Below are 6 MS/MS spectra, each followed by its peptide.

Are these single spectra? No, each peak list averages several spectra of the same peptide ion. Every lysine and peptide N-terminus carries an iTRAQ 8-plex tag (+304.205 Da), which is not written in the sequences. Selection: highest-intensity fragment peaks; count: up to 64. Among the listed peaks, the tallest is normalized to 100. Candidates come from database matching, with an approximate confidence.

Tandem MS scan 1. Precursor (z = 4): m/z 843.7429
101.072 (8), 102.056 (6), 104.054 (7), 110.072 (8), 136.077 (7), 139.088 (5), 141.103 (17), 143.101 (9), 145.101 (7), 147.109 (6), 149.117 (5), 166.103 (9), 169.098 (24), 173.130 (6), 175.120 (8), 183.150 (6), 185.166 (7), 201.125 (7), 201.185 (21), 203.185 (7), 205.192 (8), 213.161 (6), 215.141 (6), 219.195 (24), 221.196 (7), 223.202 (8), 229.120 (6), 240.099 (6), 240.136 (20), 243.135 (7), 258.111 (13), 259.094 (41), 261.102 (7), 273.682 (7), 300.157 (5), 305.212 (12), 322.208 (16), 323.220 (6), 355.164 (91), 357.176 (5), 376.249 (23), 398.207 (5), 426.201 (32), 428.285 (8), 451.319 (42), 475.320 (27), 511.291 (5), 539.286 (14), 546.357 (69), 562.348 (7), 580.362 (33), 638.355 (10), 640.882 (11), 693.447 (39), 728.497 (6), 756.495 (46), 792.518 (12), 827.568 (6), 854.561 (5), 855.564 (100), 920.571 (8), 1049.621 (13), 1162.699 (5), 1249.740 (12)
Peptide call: AVAPLVPAADALVLDSTTLSIEQVIEK
Est. probability: 99%
Formula: C138[13C]14H259N35[15N]2O47
Protein's organism: Escherichia coli
Labelled peaks: 101.072 Imm-Q; 102.056 Imm-E; 141.103 int. AP-CO; 169.098 int. AP; 173.130 int. LS-CO; 185.166 int. LV-CO; 201.125 int. LS; 213.161 int. LV; 215.141 int. TL; 229.120 int. LD; 240.099 int. EQ-H2O; 240.136 int. PAA; 243.135 int. IE; 258.111 int. EQ; 300.157 int. DAL; 305.212 cleaved tag; 355.164 int. PAAD; 357.176 int. EQV; 376.249 b1; 426.201 int. PAADA; 451.319 y1; 475.320 b2; 539.286 int. PAADAL; 546.357 b3; 562.348 y2-H2O; 580.362 y2; 693.447 y3; 728.497 a5; 756.495 b5; 792.518 y4; 827.568 a6; 855.564 b6; 920.571 y5; 1049.621 y6; 1162.699 y7; 1249.740 y8

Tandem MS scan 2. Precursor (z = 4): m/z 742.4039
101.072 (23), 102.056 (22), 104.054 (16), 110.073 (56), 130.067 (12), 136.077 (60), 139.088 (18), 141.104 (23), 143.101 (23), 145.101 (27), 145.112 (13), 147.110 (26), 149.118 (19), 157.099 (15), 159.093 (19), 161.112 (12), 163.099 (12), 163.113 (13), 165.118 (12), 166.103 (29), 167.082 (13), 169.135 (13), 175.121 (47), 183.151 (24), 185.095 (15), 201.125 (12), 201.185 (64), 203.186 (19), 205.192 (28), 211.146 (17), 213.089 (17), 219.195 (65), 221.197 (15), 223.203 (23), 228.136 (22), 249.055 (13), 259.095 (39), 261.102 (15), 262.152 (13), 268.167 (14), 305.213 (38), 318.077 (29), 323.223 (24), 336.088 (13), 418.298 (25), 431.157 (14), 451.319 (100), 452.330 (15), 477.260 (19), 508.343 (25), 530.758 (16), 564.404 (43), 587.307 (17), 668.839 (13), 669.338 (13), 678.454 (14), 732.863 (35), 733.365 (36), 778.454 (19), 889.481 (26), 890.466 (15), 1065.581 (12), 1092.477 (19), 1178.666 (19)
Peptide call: GN(deam)DMISHLYQPMSPSVLNLIK
Est. probability: 90%
Formula: C118[13C]14H216N32[15N]2O38S2
Protein's organism: Escherichia coli
Labelled peaks: 101.072 Imm-Q; 104.054 Imm-M; 110.073 Imm-H; 136.077 Imm-Y; 305.213 cleaved tag; 451.319 y1; 452.330 y1 13C; 477.260 b2; 530.758 b7²⁺; 564.404 y2; 587.307 b8²⁺; 668.839 b9²⁺; 669.338 b9²⁺ 13C; 732.863 b10²⁺; 733.365 b10²⁺ 13C

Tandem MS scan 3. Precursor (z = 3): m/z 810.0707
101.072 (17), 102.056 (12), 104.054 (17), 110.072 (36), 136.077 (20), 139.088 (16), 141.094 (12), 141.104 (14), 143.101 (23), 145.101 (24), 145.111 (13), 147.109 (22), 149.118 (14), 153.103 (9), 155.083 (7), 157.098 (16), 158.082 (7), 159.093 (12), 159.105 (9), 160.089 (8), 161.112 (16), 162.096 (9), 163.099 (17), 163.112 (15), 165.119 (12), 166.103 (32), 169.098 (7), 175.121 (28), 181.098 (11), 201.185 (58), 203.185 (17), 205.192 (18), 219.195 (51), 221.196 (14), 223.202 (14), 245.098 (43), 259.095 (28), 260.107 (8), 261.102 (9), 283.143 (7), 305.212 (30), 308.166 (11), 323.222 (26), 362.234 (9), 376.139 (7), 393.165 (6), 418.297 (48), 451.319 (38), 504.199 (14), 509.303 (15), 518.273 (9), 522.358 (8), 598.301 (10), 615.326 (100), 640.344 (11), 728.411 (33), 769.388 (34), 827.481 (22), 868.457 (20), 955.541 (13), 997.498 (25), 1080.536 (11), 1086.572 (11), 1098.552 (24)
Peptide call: GFMEVETPM(ox)MQVIPGGASAR
Est. probability: 85%
Not ruled out: GFMEVETPMM(ox)QVIPGGASAR, 10%
The peaks do not settle the modification site.
Formula: C97[13C]7H170N27[15N]O32S3
Protein's organism: Escherichia coli
Labelled peaks, assuming the first: 101.072 Imm-Q; 102.056 Imm-E; 104.054 Imm-M; 175.121 y1; 283.143 int. PGGA; 305.212 cleaved tag; 308.166 y7²⁺; 362.234 b1; 376.139 int. PM(ox)M; 504.199 int. PM(ox)MQ; 509.303 b2; 518.273 y6; 598.301 y7-NH3; 615.326 y7; 640.344 b3; 728.411 y8; 769.388 b4; 827.481 y9; 868.457 b5; 955.541 y10; 997.498 b6; 1080.536 b7-H2O; 1086.572 y11; 1098.552 b7

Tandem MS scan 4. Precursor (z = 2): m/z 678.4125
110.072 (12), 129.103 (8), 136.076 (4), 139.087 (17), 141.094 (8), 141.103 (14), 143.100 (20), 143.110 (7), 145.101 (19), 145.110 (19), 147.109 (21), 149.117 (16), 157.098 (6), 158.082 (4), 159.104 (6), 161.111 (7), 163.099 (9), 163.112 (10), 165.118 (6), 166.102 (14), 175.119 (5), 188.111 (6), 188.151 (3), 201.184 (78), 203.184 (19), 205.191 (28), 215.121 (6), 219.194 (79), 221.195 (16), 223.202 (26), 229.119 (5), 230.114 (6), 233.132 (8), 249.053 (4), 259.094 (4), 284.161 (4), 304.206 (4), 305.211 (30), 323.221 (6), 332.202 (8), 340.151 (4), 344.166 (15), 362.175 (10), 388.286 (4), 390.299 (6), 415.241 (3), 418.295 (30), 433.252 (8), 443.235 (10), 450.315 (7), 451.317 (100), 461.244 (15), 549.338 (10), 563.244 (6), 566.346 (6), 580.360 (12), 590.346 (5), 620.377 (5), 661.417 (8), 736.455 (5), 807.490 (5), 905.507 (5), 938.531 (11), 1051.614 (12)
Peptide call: IMAGIDK
Est. probability: 99%
Formula: C46[13C]14H106N14[15N]2O16S
Protein's organism: Escherichia coli
Labelled peaks: 305.211 cleaved tag; 390.299 a1; 418.295 b1; 451.317 y1; 549.338 b2; 566.346 y2; 620.377 b3; 661.417 y3-H2O; 736.455 y4; 807.490 y5; 905.507 b6; 938.531 y6

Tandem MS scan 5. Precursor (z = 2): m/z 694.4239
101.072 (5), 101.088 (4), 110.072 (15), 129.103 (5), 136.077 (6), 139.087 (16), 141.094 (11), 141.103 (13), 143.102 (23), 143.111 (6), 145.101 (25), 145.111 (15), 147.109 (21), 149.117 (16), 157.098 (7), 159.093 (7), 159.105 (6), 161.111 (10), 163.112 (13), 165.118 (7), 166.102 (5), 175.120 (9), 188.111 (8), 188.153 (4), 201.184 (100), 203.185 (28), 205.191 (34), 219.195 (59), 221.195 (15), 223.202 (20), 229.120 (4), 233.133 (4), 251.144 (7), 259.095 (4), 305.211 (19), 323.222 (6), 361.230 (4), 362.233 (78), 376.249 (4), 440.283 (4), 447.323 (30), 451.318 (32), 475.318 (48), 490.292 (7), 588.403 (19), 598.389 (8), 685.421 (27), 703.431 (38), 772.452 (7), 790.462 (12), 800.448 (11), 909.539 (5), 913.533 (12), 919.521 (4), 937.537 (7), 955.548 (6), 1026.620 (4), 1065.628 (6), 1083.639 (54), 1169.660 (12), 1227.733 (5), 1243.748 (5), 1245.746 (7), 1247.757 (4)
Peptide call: GILDSFK
Est. probability: 99%
Formula: C50[13C]14H106N14[15N]2O17
Protein's organism: Escherichia coli
Labelled peaks: 305.211 cleaved tag; 362.233 b1; 447.323 a2; 451.318 y1; 475.318 b2; 588.403 b3; 598.389 y2; 685.421 y3; 703.431 b4; 772.452 b5-H2O; 790.462 b5; 800.448 y4; 909.539 a6; 913.533 y5; 919.521 b6-H2O; 937.537 b6; 1026.620 y6

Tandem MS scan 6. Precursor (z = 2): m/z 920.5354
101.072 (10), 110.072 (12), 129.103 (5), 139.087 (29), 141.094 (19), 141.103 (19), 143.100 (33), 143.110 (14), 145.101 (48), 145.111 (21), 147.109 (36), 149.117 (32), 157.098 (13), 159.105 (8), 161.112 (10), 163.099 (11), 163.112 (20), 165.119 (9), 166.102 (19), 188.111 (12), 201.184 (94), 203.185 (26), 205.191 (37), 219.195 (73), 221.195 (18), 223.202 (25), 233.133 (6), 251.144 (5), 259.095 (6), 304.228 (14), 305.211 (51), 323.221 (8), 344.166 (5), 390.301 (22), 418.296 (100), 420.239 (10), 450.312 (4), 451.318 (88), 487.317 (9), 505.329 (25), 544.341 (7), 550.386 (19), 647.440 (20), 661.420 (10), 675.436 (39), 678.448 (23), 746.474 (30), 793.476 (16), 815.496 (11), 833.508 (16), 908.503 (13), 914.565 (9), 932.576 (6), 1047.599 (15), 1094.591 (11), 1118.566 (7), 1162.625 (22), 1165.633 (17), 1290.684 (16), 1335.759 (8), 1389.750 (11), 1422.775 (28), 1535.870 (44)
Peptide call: ISGIASVDDQVK
Est. probability: 99%
Formula: C66[13C]14H138N20[15N]2O26
Protein's organism: Escherichia coli
Labelled peaks: 101.072 Imm-Q; 305.211 cleaved tag; 390.301 a1; 418.296 b1; 451.318 y1; 487.317 b2-H2O; 505.329 b2; 544.341 b3-H2O; 550.386 y2; 647.440 a4; 661.420 y3-NH3; 675.436 b4; 678.448 y3; 746.474 b5; 793.476 y4; 815.496 b6-H2O; 833.508 b6; 908.503 y5; 914.565 b7-H2O; 932.576 b7; 1047.599 b8; 1094.591 y7; 1162.625 b9; 1165.633 y8; 1290.684 b10; 1335.759 y10; 1389.750 b11; 1422.775 y11

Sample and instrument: The sample material stems from Escherichia coli. Fragmentation type: HCD.